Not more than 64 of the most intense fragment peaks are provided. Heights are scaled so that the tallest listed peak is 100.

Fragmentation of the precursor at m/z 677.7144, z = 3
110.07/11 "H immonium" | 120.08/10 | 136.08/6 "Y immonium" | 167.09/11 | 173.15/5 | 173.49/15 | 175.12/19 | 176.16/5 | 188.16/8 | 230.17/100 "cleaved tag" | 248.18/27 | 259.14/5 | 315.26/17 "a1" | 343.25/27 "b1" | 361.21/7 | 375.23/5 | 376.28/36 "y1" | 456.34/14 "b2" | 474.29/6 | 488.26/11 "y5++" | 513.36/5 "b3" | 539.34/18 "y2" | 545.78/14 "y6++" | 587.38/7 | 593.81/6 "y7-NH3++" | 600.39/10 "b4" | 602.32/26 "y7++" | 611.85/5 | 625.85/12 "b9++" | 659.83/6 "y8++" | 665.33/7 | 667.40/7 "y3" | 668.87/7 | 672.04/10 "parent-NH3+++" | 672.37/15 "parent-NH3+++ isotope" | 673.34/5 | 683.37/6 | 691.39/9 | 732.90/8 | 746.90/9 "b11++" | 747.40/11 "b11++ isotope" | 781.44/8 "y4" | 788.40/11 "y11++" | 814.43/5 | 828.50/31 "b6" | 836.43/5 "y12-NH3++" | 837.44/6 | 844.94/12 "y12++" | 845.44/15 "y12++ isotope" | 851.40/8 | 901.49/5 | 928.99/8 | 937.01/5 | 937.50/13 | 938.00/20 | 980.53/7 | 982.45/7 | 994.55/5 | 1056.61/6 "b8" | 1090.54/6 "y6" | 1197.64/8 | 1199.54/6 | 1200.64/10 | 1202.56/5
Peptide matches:
* (tmt)-LLGSLDIDH(cam)NQYK(tmt) | 90%
Modifications: a TMT 6/10/11-plex tag on the N-terminus, carbamidomethylation on H9 and a TMT 6/10/11-plex tag on K13
Share of listed intensity explained: 61%
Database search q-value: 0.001
Neutral mass: 2030.121 Da
Order not fixed by the main ion series: none

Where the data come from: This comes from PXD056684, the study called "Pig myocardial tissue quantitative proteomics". Species sampled: Sus scrofa domesticus. Sample details: strain: Large White; material: myocardial tissue. The protease used was trypsin. Spectra were acquired by HCD fragmentation; the instrument was Orbitrap Fusion.